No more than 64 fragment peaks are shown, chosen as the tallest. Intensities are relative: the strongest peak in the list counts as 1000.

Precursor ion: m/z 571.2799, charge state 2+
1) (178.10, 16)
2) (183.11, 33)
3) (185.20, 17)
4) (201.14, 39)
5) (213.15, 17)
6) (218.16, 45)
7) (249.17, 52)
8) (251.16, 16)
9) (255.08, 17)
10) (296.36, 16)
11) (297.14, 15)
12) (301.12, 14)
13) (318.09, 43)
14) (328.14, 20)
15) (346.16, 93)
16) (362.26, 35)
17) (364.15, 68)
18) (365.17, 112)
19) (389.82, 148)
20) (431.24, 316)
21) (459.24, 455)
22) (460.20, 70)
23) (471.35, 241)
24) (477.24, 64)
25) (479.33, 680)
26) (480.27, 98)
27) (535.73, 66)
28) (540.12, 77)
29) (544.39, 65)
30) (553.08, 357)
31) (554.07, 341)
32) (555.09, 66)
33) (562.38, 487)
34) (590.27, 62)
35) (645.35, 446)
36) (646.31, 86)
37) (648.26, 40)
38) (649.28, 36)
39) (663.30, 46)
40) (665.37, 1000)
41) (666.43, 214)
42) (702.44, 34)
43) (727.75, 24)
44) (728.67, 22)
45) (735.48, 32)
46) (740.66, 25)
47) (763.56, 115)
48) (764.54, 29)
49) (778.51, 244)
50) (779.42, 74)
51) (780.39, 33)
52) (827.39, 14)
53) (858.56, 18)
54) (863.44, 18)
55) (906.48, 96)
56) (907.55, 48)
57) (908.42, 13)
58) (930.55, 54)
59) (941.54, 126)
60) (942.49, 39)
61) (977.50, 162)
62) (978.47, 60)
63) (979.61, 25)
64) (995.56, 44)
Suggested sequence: EAYIE(cam)NFAK
Confidence: probable
Precursor mass error: +0.1 ppm
Matched intensity: 69%
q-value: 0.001
From protein: SWI/SNF global transcription activator complex subunit SWP82 (SWP82, P43554)
Residues: 287-295
Residues whose order the peaks leave open: E1-A2, A8-K9
Peak assignments: 218.16 -> y2; 365.17 -> y3; 479.33 -> y4; 665.37 -> y5; 778.51 -> y6; 389.82 -> y6++; 941.54 -> y7; 471.35 -> y7++; 364.15 -> b3; 477.24 -> b4; 663.30 -> b5; 648.26 -> y5-NH3; 183.11 -> b2-H2O; 346.16 -> b3-H2O; 459.24 -> b4-H2O; 645.35 -> b5-H2O; 906.48 -> b7-H2O; 977.50 -> b8-H2O; 562.38 -> precursor-H2O++; 460.20 -> b4-H2O iso1; 480.27 -> y4 iso1; 646.31 -> b5-H2O iso1; 666.43 -> y5 iso1; 779.42 -> y6 iso1; 942.49 -> y7 iso1

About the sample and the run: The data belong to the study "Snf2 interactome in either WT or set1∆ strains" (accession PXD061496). The specimen is from Saccharomyces cerevisiae. Recorded for this sample: material: Snf2-GFP affinity purification; extract: GFP nanobody pull-down, in-gel trypsin digest. The digestion used trypsin. Data acquired on Orbitrap Fusion. Fragment tolerance: 0.5 m/z.